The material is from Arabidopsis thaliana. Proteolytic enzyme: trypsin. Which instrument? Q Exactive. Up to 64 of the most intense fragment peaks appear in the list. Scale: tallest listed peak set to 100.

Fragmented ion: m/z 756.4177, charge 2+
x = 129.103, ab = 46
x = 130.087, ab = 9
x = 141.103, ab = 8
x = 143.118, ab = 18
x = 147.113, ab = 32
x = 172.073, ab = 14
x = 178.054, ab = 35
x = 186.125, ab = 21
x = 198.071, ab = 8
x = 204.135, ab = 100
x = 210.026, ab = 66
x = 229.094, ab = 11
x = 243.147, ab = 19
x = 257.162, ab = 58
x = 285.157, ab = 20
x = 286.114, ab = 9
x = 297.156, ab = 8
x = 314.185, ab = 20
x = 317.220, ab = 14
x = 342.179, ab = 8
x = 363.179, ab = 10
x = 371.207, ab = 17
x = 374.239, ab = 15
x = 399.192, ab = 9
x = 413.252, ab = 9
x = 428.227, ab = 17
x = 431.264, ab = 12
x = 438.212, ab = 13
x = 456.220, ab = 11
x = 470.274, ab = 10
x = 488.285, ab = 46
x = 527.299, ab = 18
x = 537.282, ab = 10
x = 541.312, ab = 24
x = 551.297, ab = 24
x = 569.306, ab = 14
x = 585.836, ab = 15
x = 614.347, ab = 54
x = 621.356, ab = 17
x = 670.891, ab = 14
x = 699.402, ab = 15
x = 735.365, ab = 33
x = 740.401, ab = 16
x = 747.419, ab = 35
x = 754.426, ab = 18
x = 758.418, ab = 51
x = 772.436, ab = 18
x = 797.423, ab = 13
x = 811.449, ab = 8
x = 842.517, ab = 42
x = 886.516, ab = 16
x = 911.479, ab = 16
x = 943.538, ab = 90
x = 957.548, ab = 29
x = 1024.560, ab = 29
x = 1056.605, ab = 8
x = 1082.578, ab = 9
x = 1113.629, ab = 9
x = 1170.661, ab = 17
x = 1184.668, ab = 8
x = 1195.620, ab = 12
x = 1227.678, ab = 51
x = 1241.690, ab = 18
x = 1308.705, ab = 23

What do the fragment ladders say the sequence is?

For the precursor at m/z 756.4177 in charge state 2+, the neutral mass is 1510.821 Da.

The y series goes from the C-terminus, and its starting value is water plus a proton (19.018):
y1 147.113: +128.095 = K
y2 204.135: +57.022 = G
y3 317.220: +113.085 = L/I
y4 374.239: +57.019 = G
y5 431.264: +57.025 = G
y6 488.285: +57.021 = G
y 758.418: +270.133 = a mass that would fit N + R
y 886.516: +128.098 = K
y 943.538: +57.022 = G
y 1113.629: +170.091 = a mass that would fit A + V, or G + L/I
y 1170.661: +57.032 = G
y 1227.678: +57.017 = G
Delta (MH+ - last y): 284.15 = a mass that would fit Q + R

From the N-terminus, the b series, with one proton (1.007) as its origin:
b 172.073: +171.066 = a mass that would fit G + N
b 285.157: +113.084 = L/I
b 342.179: +57.022 = G
b 456.220: +114.041 = tentatively N, or G + G
b 569.306: +113.086 = L/I
b 754.426: +185.120 = a mass that would fit G + K
b 811.449: +57.023 = G
b 1024.560: +213.111 = a mass that would fit G + R, or N + V
b 1195.620: +171.060 = a mass that would fit G + N
b 1308.705: +113.085 = L/I
Step from the last b ion to MH+ less water: 185.11 = a mass that would fit G + K

Given the precursor mass, the b ion at 456.220 and the y ion at 1113.629 break bonds that are 57.01 apart: G

Combined: [gap 171.066]LGGGLGKG[gap 213.111]GGGLGK. These steps give only the mass of each gap. Read L as L or I.

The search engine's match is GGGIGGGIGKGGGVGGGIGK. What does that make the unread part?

171.066 Da is GGG, whose residues add up to 171.064.
213.111 Da is GGV, whose residues add up to 213.111.
Whole peptide: calculated 1510.822 Da, measured 1510.821.

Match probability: 0.99
Peak identities: y1-H2O at 129.103, y1-NH3 at 130.087, y1 at 147.113, b3 at 172.073, y2-H2O at 186.125, y2 at 204.135, internal GKG at 243.147, a4 at 257.162, b4 at 285.157, a5 at 314.185, y3 at 317.220, b5 at 342.179, y4 at 374.239, a7 at 428.227, y5 at 431.264, b7-H2O at 438.212, b7 at 456.220, y6 at 488.285, a8 at 541.312, b8-H2O at 551.297, b8 at 569.306, y15++ at 585.836, y16++ at 614.347, y17++ at 670.891, y18++ at 699.402, parent-H2O++ at 747.419, b10 at 754.426, y10 at 758.418, b11 at 811.449, y11 at 886.516, y12 at 943.538, b14 at 1024.560, y14 at 1113.629, y15 at 1170.661, b17 at 1195.620, y16 at 1227.678, b18 at 1308.705